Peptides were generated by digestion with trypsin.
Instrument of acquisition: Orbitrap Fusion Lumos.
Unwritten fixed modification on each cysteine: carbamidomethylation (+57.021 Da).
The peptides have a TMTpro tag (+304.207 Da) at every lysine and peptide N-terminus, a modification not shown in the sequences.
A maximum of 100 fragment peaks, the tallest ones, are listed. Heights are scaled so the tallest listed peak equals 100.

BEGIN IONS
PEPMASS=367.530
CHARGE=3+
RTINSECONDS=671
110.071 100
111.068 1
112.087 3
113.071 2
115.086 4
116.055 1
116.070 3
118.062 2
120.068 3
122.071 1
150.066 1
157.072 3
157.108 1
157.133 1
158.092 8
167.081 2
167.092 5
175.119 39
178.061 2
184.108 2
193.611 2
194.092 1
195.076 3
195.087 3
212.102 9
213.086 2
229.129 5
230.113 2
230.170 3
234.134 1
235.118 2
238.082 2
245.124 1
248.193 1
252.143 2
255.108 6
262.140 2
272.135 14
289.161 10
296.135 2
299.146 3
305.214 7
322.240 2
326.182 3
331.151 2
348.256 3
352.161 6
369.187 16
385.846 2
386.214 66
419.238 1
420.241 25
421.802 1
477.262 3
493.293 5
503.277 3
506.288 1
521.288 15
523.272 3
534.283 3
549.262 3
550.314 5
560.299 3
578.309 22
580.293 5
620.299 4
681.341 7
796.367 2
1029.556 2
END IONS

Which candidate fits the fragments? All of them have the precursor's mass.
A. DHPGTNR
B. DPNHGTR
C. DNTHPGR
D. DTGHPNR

Answer: D, DTGHPNR. The counts of b and y ions that match are 4 for A, 3 for B, 4 for C and 11 for D.

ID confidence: confident
Fragment assignments: 175.119 y1+, 289.161 y2+, 386.214 y3+, 193.611 y3++, 523.272 y4+, 262.140 y4++, 580.293 y5+, 681.341 y6+, 420.241 b1+, 521.288 b2+, 578.309 b3+, 157.108 y1-H2O+, 158.092 y1-NH3+, 272.135 y2-NH3+, 369.187 y3-NH3+, 503.277 b2-H2O+, 560.299 b3-H2O+, 493.293 a2+, 550.314 a3+, 167.092 internal-GH-CO, 184.108 internal-PN-CO, 195.087 internal-GH, 212.102 internal-PN, 235.118 internal-HP, 296.135 internal-TGH, 110.071 immonium H, 112.087 immonium R-NH3, 305.214 cleaved tag